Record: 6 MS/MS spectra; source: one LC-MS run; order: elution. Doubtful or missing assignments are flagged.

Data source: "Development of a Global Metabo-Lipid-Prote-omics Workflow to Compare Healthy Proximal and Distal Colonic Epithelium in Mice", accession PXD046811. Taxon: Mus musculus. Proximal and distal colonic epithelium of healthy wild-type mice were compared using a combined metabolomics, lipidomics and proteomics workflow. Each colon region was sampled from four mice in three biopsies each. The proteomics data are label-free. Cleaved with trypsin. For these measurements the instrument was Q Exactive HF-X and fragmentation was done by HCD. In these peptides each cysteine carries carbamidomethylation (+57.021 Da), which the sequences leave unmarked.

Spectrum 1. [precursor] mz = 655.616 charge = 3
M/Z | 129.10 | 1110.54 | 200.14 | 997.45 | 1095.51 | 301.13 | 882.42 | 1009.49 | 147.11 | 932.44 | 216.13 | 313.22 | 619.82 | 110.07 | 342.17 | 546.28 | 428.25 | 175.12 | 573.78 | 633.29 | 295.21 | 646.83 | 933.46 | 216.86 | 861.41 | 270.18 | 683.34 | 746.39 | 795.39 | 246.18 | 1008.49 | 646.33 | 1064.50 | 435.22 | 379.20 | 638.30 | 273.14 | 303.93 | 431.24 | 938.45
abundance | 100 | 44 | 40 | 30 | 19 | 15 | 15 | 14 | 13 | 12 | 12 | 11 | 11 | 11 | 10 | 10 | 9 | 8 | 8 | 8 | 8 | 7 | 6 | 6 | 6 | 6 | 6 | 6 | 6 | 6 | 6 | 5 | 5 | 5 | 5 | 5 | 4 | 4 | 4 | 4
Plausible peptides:
  SACDFREDDSVHAYHR | 0.90
Modified residues: only the fixed ones | Molecular formula: C81H117N27O29S | Protein: Endonuclease G, mitochondrial (Endog, O08600) | Measured neutral mass: 1963.826 Da
Fragment matches: imm. H (110.07), y1 (175.12), y5++ (342.17), y7++ (435.22), y4 (546.28), y5 (683.34)
Looks chimeric with: AKLDSSETTMVK [z=2] - y1 (147.11), b2 (200.14), y2 (246.18), b3 (313.22), b4 (428.25), y7 (795.39), y8 (882.42), b9 (933.46), y9 (997.45), b10 (1064.50), y10 (1110.54)

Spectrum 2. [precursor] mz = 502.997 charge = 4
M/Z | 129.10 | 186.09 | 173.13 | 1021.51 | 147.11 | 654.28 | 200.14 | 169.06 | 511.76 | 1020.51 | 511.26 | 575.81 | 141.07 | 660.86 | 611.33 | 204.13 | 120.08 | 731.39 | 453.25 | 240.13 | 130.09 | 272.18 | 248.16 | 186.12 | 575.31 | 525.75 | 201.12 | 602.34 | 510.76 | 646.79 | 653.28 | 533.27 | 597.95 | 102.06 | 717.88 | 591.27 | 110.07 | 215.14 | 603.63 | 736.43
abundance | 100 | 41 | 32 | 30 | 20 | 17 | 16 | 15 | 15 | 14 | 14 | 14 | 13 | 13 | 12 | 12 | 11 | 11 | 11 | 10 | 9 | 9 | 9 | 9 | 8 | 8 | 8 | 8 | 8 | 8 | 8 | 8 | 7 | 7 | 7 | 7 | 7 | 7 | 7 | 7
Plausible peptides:
  SLKELQEMDKDDESLTK | 0.90
Modified residues: none | Molecular formula: C83H141N21O34S | Protein: Rho GDP-dissociation inhibitor 2 (Arhgdib, Q61599) | Measured neutral mass: 2007.959 Da
Fragment matches: imm. E (102.06), y1-H2O (129.10), y1-NH3 (130.09), y1 (147.11), a2 (173.13), b2 (201.12), y2 (248.16), y9++ (525.75), y10++ (591.27), y15+++ (603.63), y11-H2O++ (646.79)

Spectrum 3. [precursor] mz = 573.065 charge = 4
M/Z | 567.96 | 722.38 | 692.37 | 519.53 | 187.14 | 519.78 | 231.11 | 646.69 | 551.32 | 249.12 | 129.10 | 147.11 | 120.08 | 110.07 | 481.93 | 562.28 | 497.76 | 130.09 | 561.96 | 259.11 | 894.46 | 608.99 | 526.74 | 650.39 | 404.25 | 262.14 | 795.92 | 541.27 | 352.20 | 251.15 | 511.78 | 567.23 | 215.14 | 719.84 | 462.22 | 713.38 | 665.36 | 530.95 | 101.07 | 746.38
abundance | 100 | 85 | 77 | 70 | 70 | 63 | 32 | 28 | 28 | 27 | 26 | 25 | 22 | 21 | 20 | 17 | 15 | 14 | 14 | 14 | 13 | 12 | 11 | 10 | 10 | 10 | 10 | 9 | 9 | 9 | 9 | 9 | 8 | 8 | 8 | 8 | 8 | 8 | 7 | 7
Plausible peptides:
  TIHLSSIRPPRLEGDNIQDK | 0.90
Modified residues: none | Molecular formula: C98H165N31O32 | Protein: Staphylococcal nuclease domain-containing protein 1 (Snd1, Q78PY7) | Measured neutral mass: 2288.231 Da
Fragment matches: imm. Q (101.07), imm. H (110.07), y1-H2O (129.10), y1-NH3 (130.09), y1 (147.11), a2 (187.14), b2 (215.14), y2 (262.14), b3 (352.20), y18++++ (519.53), y18++++ isotope (519.78), y16+++ (608.99), y17+++ (646.69), y18+++ (692.37)
Looks chimeric with: EFGGGHIKDEVFGTVK [z=3] - y4 (404.25), y5 (551.32), y6 (650.39), y8 (894.46)

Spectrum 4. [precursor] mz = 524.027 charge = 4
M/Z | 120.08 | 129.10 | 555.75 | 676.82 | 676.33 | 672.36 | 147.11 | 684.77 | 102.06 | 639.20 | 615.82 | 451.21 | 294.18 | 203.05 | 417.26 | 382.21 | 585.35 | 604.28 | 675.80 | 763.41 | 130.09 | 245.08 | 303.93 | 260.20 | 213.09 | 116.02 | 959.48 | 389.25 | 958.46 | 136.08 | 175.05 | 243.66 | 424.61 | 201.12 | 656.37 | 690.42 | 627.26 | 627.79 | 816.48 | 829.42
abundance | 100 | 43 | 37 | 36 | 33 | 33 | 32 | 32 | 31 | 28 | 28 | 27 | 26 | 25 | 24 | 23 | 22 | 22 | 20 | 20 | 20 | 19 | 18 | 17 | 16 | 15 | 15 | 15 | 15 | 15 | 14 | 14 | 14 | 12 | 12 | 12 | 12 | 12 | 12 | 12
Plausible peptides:
  CDLHRLEEGPPVTTVLTR | 0.60
Measured neutral mass: 2092.079 Da
Fragment matches: imm. E (102.06), y3 (389.25), b9++ (555.75), b10++ (604.28), y6 (690.42)

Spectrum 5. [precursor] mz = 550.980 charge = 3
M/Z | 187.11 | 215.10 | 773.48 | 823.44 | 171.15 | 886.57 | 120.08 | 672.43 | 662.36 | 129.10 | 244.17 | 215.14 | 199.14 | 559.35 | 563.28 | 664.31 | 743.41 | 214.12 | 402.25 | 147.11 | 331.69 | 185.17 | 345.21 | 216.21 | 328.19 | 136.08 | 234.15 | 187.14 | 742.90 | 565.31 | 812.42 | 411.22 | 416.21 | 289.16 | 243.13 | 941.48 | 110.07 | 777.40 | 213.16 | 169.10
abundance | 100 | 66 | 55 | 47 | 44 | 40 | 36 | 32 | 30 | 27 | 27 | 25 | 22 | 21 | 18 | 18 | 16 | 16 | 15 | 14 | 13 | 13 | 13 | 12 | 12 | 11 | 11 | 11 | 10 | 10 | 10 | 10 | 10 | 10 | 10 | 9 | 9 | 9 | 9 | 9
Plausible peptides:
  LKVLATTFDPYLGGR | 0.90
Modified residues: none | Molecular formula: C77H123N19O21 | Protein: Heat shock 70 kDa protein 4L (Hspa4l, P48722) | Measured neutral mass: 1649.918 Da
Fragment matches: imm. F (120.08), imm. Y (136.08), y3 (289.16), y6++ (331.69), y4 (402.25), y5 (565.31), y6 (662.36)

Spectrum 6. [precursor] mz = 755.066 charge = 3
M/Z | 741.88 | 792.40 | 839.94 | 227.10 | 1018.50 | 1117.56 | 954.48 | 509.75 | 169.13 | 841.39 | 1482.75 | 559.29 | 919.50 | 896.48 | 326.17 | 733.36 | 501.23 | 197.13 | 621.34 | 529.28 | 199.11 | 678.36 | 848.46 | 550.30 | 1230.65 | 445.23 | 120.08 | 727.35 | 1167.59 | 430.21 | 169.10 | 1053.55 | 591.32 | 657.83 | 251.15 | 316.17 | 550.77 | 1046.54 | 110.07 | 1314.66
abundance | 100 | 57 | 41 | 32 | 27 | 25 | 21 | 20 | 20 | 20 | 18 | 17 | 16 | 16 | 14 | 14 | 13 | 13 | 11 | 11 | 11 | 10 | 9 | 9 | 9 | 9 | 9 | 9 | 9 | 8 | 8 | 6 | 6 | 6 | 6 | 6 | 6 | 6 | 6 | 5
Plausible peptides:
  LENRYDALAAQVAAEVQFVR | 0.60
Measured neutral mass: 2262.176 Da
Fragment matches: imm. F (120.08), b10-NH3++ (550.77), b10++ (559.29), y7 (848.46), y8 (919.50), b10 (1117.56)